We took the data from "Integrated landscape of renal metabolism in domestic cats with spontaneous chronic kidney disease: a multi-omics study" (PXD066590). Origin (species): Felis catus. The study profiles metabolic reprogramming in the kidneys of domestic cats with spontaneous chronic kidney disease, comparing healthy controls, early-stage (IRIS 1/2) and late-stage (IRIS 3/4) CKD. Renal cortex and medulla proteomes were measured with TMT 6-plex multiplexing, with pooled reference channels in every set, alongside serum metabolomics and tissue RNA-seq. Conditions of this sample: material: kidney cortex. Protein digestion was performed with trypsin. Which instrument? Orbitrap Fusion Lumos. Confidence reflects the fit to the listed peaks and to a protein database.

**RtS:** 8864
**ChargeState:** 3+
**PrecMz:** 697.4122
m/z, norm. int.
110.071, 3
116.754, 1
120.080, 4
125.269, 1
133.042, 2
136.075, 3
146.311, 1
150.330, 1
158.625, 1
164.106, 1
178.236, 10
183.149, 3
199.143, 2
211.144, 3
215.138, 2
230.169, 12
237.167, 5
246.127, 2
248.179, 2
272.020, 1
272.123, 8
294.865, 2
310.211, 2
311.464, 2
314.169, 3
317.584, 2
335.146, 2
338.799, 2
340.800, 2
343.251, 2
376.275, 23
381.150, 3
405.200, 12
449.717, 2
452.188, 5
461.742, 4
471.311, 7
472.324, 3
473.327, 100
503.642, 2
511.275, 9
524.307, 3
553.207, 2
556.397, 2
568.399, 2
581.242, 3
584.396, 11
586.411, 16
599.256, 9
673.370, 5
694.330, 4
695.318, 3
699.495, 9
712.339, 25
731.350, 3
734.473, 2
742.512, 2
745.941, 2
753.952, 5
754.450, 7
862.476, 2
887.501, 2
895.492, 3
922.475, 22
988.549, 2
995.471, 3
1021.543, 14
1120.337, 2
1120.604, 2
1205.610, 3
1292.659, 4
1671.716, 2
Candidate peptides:
#1 ENHAFLPIVVDGVLLPK(+229.16) (0.99)
Bond coverage: 13 of 16 | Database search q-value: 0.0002 | Precursor neutral mass: 2089.215 Da | Stretches of unproven order: E1-H3, D11-G12
Explained peaks: immonium H (110.071), immonium F (120.080), int LP-CO (183.149), int VV (199.143), int LP (211.144), tag ion (230.169), y2++ (237.167), int VDG (272.123), int PIV (310.211), int VVD (314.169), y1 (376.275), b3 (381.150), b7++ (405.200), b4 (452.188), b8++ (461.742), y2 (473.327), b9++ (511.275), int PIVVD (524.307), y3-H2O (568.399), b5-H2O (581.242), y3 (586.411), b5 (599.256), b6-H2O (694.330), b6-NH3 (695.318), y4 (699.495), b6 (712.339), b8 (922.475), b9 (1021.543), b10 (1120.604), b12 (1292.659)